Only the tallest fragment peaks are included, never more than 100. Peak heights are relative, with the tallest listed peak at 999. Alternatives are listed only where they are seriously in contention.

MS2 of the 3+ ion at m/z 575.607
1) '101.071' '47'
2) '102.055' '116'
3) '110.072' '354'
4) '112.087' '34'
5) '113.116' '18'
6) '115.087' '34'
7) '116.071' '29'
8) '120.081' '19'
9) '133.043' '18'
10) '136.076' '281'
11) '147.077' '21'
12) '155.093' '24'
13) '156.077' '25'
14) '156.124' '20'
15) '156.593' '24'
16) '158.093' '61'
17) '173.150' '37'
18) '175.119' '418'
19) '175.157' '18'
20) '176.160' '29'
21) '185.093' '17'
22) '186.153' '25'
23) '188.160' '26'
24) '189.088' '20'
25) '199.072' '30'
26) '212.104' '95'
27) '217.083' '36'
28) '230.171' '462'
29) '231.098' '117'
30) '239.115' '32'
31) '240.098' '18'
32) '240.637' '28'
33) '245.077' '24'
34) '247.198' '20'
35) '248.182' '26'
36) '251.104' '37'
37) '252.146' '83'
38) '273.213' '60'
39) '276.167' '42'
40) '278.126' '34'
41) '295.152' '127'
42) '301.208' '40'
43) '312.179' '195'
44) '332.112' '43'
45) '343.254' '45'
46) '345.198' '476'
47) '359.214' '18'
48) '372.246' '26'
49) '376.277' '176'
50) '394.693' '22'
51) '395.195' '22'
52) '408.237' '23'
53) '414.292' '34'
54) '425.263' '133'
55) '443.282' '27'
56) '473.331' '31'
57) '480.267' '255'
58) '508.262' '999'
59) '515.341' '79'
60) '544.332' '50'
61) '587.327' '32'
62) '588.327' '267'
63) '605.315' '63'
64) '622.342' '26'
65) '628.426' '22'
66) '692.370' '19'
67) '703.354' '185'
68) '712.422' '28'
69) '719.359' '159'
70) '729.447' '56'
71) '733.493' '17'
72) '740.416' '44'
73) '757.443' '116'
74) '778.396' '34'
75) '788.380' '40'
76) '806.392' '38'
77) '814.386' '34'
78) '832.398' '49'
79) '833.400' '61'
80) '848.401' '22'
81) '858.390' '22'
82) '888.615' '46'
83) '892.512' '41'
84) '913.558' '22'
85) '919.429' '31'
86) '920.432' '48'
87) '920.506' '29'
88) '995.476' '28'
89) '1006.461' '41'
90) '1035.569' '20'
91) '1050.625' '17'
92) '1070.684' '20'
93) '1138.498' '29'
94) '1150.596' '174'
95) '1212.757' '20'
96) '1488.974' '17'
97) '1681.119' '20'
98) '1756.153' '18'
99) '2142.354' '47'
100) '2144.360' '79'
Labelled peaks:
  175.119 y1
  312.179 y2
  156.593 y2^2
  425.263 y3
  588.327 y4
  703.354 y5
  832.398 y6
  919.429 y7
  1006.461 y8
  345.198 b1
  508.262 b2
  605.315 b3
  719.359 b4
  806.392 b5
  158.093 y1-17
  295.152 y2-17
  408.237 y3-17
  814.386 y6-18
  788.380 b5-18
  480.267 a2
  778.396 a5
  189.088 internal SE-28
  199.072 internal SE-18
  212.104 internal PN
  217.083 internal SE
  245.077 internal ED
  332.112 internal SED
  102.055 imm E
  110.072 imm H
  112.087 imm R-17
  136.076 imm Y
  230.171 intact tag
Rank 1: (tmt)-DYPNSSEDYIHR
Estimated confidence: very high
Molecular formula: C72[13C]4H110N19[15N]O26
Backbone bonds with an ion: 11 of 11
Neutral mass: 1723.799 Da
Specificity: one end was not made by the enzyme

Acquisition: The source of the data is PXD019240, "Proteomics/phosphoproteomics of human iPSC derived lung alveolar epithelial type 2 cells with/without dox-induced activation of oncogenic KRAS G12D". The sample originates from Homo sapiens. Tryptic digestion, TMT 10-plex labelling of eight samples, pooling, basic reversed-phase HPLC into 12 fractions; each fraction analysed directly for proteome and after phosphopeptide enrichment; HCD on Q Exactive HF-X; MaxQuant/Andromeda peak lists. Sample conditions: strain: iPSC line with NKX2-1 GFP and SFTPC tdTomato reporters; material: iPSC-derived alveolar epithelial type 2 cells; genotype: doxycycline-inducible KRAS G12D in AAVS1; extract: whole proteome; tmt mix: doxycycline vs vehicle. The digesting enzyme was trypsin. The spectra were recorded on Q Exactive HF-X. These are deconvoluted peaks, so an ion of higher charge, the precursor included, can appear at its 1+ m/z.